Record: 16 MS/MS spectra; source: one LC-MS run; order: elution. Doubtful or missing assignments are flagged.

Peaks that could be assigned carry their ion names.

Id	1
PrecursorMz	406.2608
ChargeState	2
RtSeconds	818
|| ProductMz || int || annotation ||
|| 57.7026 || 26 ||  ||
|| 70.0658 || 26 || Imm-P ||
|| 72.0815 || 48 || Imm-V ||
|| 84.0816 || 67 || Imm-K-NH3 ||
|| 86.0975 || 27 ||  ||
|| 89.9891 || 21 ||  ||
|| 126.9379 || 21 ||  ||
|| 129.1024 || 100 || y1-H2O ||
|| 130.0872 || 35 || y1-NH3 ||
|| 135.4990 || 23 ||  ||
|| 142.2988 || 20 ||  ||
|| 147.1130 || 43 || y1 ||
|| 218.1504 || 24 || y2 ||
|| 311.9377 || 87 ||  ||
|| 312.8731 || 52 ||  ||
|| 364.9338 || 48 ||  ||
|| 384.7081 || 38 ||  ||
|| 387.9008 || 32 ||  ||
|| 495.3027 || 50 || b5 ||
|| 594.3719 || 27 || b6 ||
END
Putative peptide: RVAPAVAK, fair

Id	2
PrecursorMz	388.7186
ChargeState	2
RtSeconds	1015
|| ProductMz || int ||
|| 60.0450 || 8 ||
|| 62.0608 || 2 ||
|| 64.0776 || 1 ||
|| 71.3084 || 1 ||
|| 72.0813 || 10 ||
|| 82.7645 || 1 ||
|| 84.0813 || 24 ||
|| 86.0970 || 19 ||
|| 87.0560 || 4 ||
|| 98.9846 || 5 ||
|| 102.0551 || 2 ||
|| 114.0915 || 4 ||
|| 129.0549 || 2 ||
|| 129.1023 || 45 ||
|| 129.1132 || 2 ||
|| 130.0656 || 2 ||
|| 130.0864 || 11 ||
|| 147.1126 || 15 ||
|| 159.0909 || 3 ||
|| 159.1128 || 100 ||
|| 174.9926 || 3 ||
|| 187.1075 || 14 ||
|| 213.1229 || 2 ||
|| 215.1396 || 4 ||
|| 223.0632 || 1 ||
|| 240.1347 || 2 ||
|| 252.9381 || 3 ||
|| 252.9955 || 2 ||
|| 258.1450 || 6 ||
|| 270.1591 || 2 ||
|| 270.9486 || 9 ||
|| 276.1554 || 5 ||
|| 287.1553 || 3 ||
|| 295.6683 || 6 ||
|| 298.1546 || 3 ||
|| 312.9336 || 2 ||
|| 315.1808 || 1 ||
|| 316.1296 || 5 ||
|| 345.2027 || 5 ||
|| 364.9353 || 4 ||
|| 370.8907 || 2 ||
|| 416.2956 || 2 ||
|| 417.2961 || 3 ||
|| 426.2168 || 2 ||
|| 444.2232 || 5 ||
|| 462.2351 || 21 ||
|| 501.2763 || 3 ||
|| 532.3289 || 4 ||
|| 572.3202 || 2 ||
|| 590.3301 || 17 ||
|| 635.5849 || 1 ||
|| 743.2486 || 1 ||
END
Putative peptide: unidentified

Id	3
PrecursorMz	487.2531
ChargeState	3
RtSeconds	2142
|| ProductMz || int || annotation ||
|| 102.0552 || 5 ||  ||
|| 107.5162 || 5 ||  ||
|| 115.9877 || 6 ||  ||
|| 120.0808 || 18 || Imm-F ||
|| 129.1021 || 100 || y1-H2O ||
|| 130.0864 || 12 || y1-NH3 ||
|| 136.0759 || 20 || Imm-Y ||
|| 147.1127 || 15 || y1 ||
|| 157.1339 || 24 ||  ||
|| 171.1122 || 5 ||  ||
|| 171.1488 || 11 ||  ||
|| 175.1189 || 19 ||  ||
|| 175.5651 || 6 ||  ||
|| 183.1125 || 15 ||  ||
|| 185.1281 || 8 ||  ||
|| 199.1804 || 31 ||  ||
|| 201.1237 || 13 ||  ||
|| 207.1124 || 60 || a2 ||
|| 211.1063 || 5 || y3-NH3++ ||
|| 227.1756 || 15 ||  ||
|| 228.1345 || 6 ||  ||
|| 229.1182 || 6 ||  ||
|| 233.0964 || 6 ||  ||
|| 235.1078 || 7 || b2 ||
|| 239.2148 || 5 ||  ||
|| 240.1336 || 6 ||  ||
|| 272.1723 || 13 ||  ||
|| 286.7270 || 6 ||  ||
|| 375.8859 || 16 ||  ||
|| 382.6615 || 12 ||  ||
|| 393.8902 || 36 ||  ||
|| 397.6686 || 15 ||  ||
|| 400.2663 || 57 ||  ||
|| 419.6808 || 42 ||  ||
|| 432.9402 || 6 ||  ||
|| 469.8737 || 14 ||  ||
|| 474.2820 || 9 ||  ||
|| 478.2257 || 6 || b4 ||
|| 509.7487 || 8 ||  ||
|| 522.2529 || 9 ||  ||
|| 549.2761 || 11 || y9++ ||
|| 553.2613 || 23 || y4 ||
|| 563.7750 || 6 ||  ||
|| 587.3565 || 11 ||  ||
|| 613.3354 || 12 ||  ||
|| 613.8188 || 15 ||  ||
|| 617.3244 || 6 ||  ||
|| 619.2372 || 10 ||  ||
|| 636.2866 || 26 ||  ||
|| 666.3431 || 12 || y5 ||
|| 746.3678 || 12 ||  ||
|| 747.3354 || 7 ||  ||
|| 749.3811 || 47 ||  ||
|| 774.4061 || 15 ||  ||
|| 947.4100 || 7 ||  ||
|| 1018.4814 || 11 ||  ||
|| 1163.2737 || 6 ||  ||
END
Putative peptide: SFKDSTKLDQYK, good
Formula: C65H102N16O22 | Stretches of unproven order: S1-F2, S5-K7, D9-Y11

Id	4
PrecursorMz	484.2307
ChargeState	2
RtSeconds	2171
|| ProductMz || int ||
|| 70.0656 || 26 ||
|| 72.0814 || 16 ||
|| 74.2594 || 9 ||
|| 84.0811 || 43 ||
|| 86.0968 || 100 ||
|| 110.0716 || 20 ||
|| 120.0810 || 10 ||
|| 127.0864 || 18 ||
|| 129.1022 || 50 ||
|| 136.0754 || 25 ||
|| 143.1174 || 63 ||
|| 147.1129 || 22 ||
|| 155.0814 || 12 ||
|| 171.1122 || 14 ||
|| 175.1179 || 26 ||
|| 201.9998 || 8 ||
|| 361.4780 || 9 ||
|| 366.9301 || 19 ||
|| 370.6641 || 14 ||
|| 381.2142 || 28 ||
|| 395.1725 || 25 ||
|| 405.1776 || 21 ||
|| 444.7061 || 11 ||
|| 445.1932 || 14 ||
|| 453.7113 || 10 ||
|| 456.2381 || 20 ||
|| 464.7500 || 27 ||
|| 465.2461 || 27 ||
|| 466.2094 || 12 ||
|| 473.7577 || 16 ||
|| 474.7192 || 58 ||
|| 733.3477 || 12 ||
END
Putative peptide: unidentified

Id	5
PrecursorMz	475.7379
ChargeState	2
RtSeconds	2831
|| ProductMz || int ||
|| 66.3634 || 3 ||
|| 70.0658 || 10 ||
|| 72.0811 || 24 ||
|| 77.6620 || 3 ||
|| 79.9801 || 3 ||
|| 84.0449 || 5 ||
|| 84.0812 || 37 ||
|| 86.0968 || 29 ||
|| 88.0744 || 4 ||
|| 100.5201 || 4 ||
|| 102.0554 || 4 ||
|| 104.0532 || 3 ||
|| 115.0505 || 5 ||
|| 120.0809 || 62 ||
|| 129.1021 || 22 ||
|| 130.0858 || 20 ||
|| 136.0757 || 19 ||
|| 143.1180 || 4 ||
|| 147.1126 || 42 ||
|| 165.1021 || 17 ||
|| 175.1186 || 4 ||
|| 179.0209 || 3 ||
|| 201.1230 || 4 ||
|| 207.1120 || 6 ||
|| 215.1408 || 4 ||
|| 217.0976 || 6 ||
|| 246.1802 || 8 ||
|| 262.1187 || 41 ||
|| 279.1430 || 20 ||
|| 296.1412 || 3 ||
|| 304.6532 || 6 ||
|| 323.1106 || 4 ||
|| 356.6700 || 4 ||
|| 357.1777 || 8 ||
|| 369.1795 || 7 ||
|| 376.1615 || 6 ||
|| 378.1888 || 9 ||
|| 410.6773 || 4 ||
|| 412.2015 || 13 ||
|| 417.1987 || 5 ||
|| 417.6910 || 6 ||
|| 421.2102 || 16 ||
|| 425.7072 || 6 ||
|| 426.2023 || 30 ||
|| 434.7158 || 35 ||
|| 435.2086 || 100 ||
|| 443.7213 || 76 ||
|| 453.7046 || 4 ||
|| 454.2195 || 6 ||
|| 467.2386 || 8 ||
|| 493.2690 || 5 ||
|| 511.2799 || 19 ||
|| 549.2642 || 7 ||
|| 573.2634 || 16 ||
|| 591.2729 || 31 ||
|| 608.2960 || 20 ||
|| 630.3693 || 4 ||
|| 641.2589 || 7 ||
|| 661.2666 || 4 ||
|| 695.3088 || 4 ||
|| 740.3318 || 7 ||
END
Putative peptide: no reliable match

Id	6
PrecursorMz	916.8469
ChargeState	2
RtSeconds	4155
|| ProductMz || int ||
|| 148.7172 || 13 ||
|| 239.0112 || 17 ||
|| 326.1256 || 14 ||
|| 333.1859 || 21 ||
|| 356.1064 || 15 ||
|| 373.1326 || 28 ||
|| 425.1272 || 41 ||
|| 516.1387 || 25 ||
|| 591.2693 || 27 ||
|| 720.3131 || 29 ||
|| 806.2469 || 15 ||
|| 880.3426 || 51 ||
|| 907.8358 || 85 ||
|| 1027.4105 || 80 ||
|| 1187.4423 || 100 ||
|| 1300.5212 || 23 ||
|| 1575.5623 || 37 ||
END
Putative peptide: unassigned

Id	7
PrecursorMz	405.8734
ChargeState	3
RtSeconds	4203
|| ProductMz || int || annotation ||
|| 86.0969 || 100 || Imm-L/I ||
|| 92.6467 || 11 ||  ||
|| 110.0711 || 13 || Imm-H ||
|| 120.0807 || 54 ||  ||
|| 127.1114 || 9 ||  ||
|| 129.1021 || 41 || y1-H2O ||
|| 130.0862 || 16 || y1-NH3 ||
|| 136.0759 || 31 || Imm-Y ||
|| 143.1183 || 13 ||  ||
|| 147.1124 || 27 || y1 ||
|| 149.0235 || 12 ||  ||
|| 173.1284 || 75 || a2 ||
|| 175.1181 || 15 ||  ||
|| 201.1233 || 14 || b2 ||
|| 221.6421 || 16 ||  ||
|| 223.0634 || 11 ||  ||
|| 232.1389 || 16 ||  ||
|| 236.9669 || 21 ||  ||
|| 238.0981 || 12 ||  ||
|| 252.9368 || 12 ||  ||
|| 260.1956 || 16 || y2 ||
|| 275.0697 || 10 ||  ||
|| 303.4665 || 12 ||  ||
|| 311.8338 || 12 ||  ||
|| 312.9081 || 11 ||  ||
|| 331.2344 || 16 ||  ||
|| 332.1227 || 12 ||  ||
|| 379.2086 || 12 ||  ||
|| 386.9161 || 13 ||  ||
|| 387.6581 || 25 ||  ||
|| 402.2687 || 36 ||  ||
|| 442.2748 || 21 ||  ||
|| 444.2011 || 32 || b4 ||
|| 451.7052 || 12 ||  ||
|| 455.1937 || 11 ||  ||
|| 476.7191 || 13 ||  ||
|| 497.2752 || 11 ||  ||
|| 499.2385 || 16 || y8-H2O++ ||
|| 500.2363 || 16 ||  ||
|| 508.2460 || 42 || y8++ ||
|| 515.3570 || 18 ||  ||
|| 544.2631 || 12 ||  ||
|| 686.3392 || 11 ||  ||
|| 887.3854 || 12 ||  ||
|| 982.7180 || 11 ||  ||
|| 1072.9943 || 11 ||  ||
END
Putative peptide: TVENHPDYLK, tentative

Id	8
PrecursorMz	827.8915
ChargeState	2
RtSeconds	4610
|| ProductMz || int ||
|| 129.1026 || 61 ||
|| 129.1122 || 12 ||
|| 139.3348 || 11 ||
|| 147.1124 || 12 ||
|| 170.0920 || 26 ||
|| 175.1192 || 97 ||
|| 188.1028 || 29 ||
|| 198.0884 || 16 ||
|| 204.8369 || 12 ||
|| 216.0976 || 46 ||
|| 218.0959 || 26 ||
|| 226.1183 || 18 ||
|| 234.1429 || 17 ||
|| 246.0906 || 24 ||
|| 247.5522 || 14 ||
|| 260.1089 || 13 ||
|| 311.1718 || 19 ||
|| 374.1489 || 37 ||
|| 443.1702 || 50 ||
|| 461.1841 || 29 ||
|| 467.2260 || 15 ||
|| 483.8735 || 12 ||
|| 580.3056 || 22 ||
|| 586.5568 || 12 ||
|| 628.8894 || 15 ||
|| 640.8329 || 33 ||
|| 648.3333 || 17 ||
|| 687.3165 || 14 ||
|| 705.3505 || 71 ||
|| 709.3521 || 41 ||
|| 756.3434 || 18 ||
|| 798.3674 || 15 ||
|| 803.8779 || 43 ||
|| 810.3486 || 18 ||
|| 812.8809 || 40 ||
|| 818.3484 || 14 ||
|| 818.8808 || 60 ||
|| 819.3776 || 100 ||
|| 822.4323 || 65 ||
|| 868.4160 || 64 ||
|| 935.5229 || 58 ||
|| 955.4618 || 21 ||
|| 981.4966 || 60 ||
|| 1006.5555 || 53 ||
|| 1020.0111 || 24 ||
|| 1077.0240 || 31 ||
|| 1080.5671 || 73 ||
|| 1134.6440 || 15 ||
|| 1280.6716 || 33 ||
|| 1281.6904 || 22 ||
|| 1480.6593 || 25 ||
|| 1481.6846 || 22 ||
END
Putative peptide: none found
Several fragments fit a peptide of similar m/z: NTLDKDNTENSDKALLEIYER (3+), giving y1 175.12, b2 216.10, y3 467.23, y4 580.31, y5 709.35, y6 822.43, y7 935.52, y8 1006.56, y9 1134.64

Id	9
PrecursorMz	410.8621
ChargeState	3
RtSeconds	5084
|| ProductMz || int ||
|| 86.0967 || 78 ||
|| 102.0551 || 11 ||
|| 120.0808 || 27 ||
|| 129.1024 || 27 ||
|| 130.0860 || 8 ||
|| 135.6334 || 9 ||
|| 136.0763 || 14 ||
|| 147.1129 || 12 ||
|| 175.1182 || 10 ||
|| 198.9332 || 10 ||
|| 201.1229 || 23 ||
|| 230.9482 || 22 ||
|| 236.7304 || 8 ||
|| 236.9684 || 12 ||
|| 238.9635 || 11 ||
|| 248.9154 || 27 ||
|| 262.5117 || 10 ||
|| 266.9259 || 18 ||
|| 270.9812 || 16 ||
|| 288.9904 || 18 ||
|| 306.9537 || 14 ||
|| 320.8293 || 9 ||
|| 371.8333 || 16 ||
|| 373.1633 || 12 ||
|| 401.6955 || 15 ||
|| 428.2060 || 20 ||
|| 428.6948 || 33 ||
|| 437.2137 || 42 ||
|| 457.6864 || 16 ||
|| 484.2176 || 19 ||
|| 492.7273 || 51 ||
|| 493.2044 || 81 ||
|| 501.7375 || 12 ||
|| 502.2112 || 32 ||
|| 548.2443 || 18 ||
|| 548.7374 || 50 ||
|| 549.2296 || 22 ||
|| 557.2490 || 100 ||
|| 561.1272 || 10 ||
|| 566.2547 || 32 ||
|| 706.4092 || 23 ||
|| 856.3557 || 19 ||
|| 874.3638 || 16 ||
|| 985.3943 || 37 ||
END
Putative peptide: unknown

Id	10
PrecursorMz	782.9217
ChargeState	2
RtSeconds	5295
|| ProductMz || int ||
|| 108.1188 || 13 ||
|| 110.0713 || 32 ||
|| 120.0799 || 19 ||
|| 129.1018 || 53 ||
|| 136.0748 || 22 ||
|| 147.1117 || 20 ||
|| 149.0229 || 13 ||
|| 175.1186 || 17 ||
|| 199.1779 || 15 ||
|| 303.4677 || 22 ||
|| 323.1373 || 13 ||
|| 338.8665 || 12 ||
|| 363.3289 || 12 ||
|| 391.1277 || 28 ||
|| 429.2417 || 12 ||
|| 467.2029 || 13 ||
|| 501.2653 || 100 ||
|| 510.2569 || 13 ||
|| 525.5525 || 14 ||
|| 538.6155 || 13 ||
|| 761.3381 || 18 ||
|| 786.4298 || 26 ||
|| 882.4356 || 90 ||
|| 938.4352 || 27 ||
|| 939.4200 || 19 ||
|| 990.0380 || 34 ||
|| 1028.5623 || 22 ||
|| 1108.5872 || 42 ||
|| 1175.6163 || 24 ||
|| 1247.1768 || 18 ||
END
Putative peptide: no peptide assigned

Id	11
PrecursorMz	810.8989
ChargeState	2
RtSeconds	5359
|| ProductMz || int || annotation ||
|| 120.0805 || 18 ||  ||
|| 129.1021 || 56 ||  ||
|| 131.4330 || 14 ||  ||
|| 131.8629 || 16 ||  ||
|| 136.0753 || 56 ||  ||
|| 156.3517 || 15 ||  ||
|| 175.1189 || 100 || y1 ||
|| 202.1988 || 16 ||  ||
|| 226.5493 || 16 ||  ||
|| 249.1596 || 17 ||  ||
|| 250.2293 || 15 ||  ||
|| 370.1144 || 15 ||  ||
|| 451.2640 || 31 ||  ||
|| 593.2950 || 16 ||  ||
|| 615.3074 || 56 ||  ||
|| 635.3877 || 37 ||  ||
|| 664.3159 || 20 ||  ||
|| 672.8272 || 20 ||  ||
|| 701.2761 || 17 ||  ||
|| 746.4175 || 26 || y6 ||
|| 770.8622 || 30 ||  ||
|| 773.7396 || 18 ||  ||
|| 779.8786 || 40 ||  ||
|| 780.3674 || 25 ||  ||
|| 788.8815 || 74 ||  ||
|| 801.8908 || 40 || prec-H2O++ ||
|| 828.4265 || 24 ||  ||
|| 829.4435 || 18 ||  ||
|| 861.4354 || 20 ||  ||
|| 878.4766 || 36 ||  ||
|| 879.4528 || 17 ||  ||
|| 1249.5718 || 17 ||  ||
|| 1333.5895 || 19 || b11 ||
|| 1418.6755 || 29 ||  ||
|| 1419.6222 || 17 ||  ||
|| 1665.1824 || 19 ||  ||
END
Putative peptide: EWETLSESQDKLR, speculative

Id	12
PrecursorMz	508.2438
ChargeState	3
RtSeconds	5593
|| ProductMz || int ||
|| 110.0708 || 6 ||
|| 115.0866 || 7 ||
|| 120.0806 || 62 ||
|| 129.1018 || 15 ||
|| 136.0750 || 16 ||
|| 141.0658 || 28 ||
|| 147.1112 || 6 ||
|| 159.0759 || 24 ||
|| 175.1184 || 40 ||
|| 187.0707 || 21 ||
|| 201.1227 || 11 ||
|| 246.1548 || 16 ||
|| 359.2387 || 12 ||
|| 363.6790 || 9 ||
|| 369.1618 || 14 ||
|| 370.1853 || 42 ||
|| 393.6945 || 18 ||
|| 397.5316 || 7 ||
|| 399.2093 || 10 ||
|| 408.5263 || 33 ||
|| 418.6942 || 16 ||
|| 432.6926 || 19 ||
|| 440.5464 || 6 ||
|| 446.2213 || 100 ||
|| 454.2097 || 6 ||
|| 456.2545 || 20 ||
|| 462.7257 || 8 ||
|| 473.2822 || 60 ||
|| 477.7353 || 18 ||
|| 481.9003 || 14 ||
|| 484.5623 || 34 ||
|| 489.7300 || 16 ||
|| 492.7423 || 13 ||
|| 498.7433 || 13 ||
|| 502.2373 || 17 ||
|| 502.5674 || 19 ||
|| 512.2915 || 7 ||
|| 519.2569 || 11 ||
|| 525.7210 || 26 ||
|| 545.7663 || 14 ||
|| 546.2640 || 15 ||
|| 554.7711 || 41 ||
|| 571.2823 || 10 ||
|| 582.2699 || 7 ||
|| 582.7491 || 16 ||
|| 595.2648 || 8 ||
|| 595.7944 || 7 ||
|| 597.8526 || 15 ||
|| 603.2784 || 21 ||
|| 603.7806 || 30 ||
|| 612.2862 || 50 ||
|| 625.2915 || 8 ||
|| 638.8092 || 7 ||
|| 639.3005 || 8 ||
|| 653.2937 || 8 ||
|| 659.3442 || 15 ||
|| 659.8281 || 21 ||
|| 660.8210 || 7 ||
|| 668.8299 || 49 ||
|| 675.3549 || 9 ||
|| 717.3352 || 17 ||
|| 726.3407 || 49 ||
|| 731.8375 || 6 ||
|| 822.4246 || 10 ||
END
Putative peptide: no reliable match

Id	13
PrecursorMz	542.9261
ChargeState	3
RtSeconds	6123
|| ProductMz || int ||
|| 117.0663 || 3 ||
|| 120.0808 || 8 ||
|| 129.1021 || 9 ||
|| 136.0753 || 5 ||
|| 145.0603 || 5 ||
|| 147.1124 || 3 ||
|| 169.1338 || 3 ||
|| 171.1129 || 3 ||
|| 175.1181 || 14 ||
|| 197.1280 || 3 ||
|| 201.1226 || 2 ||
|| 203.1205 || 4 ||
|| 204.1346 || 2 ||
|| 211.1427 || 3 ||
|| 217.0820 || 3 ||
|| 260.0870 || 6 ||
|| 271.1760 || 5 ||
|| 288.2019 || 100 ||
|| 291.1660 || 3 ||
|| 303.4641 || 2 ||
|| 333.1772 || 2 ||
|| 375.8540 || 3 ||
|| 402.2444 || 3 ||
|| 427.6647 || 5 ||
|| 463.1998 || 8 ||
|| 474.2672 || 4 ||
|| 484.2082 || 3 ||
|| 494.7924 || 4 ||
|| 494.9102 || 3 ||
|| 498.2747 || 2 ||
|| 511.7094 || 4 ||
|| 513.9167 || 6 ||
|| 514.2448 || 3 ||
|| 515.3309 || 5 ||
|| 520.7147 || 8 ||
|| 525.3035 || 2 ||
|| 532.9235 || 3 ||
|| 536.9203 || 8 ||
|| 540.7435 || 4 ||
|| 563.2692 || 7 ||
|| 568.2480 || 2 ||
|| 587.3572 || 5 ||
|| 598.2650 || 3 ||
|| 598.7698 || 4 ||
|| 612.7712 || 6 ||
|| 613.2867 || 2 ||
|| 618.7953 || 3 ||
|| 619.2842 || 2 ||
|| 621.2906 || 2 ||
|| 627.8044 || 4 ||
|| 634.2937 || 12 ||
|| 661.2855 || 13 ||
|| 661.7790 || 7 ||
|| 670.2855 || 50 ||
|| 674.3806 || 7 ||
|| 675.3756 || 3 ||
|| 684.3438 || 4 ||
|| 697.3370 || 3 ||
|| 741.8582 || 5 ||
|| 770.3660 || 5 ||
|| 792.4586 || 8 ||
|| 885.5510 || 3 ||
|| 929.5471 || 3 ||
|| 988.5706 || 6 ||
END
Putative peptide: unidentified

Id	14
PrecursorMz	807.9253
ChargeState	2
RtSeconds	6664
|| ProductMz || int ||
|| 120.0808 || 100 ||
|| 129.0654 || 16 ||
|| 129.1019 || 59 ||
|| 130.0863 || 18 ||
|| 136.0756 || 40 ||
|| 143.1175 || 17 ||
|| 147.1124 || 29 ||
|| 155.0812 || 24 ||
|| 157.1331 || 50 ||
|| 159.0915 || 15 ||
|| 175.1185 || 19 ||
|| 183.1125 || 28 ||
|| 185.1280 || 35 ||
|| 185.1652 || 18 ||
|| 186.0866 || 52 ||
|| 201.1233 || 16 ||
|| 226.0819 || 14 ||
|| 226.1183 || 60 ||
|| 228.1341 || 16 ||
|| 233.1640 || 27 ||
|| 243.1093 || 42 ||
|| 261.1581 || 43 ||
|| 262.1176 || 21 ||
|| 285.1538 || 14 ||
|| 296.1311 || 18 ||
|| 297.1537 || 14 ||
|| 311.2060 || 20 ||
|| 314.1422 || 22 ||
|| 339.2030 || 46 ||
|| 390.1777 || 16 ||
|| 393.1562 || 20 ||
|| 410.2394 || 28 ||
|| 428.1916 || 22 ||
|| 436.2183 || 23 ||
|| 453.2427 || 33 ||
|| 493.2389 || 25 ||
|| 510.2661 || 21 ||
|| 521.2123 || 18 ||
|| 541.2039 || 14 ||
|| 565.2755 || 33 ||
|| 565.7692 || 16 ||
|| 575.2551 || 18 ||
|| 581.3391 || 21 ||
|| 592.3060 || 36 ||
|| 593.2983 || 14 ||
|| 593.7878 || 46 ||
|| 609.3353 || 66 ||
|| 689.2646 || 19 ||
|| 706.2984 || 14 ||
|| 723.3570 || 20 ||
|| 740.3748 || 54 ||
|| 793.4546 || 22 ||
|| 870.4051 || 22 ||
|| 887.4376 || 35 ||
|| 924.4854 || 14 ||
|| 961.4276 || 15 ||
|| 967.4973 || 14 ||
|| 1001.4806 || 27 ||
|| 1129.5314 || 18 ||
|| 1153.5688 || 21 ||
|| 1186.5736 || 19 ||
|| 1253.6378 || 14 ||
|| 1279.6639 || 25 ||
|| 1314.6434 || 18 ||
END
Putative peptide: no peptide assigned

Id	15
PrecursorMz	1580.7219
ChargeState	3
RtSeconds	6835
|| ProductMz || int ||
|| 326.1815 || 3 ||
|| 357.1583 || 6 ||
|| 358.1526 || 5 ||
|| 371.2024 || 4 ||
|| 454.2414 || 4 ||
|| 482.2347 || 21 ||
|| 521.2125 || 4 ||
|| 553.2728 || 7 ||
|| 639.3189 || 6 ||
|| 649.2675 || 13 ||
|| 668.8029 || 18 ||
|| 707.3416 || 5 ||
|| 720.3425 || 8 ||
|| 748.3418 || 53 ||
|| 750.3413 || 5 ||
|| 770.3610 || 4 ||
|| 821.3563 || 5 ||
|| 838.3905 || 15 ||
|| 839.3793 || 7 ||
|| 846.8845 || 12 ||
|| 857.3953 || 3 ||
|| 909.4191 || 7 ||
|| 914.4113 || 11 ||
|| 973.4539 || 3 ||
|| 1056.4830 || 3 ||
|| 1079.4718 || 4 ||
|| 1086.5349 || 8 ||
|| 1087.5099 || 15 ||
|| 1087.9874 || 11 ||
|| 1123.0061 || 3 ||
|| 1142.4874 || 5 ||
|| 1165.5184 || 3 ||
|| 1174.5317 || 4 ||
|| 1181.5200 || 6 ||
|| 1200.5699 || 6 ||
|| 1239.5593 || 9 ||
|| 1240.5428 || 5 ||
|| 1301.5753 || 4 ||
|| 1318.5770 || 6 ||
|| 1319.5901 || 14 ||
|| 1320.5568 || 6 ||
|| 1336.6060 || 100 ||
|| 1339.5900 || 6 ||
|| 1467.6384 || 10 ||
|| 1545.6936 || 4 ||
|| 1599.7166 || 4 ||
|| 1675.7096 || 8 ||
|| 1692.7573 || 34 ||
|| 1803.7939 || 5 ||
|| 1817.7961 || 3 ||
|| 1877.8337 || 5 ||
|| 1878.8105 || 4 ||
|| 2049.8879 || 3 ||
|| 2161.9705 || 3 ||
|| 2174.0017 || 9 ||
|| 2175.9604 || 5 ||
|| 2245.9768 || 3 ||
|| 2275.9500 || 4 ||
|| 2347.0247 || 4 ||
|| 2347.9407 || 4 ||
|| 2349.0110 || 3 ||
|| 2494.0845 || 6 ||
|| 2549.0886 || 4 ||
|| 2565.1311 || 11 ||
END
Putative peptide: no confident match

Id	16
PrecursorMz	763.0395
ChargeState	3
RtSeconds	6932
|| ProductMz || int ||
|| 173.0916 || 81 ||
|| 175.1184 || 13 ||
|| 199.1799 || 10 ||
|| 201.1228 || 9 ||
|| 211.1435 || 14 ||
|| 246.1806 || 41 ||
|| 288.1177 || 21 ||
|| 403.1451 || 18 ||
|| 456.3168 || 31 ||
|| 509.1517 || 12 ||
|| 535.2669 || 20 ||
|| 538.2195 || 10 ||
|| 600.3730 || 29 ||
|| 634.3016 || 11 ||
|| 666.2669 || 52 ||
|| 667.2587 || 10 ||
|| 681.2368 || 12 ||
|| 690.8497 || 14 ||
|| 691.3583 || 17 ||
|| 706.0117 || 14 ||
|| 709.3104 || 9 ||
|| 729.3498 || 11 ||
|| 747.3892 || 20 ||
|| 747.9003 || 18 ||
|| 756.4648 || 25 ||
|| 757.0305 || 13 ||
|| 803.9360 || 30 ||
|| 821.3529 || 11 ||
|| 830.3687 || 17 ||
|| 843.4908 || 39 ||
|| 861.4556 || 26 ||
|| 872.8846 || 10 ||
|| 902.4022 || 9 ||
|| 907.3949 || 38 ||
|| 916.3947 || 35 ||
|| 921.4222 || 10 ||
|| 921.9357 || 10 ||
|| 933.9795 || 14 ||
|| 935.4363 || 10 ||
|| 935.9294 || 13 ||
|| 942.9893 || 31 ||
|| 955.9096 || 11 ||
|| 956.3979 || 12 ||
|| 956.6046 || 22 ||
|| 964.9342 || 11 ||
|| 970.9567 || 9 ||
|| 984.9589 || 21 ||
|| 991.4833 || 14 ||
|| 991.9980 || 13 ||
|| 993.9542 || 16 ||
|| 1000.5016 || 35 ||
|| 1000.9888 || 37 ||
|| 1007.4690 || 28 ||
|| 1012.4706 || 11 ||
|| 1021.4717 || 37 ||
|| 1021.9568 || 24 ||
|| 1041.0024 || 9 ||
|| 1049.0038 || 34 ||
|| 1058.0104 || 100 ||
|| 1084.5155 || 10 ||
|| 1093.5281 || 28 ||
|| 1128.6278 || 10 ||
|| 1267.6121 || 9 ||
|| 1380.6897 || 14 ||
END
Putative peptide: no peptide assigned

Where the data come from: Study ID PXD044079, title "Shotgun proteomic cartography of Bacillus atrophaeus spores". Derived from Bacillus atrophaeus ATCC 9372. The sample: strain: ATCC 9372; material: spores; extract: SDS-PAGE single band, trypsin digest. Protein digestion was performed with trypsin. Instrument = Q Exactive HF.